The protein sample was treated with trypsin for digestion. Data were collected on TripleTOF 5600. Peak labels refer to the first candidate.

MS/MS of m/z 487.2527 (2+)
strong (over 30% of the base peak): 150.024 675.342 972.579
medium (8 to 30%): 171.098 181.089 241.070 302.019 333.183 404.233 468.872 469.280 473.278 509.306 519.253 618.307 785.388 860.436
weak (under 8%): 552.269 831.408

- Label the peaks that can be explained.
  333.183 y3 +TGR | 404.233 y4 +A | 519.253 y5 +D | 675.342 y7 +GV | 860.436 y9 +GQ | 785.388 y8-18 | 552.269 b6-18

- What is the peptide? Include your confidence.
  LGQGVDATGR
Chance of being right: 0.90
Other contenders: none close

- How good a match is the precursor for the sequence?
  The calculated m/z comes out at 487.2567, for an error of -8.2 ppm.